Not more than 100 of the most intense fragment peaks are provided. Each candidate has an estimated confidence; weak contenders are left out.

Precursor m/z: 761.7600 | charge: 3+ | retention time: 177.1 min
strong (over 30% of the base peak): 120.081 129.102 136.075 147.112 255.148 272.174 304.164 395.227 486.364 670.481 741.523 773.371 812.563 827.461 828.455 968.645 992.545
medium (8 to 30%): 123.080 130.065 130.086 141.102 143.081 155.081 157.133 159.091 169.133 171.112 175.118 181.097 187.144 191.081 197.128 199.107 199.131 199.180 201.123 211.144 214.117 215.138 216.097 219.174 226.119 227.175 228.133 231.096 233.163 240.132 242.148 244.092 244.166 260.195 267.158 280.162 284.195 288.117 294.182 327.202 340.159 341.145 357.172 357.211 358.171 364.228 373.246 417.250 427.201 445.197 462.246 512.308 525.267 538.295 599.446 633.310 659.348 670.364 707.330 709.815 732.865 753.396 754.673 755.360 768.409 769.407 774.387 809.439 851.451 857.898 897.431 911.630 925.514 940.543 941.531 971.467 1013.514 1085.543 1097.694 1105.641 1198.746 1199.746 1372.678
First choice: AASQSTQVPTITEGVAAALLLLK via the M+1 peak [70%]; else AASQSTQ(deam)VPTITEGVAAALLLLK [20%]
Neutral mass: 2282.258 Da (M+1 peak)
Ions assigned, taking the likeliest candidate: 147.112 [y1]; 260.195 [y2]; 187.144 [y3 2+]; 486.364 [y4]; 599.446 [y5]; 670.481 [y6]; 741.523 [y7]; 812.563 [y8]; 911.630 [y9]; 968.645 [y10]; 1097.694 [y11]; 1198.746 [y12]; 143.081 [b2]; 358.171 [b4]; 445.197 [b5]; 773.371 [b8]; 971.467 [b10]; 129.102 [y1-H2O]; 130.086 [y1-NH3]; 340.159 [b4-H2O]; 341.145 [b4-NH3]; 427.201 [b5-H2O]; 755.360 [b8-H2O]; 214.117 [internal-AAA]; 228.133 [internal-GVA]; 242.148 [internal-VAA]; 288.117 [internal-TEG]; 327.202 [internal-AAAL]; 1199.746 [y12 isotope]

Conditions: Species: Homo sapiens. Conditions of this sample: run type: fraction series; strain: HEK293; material: cells; dose: 1 mg peptide; fraction: 04. Proteins were subjected to digestion with trypsin. Precursor fragmentation: HCD.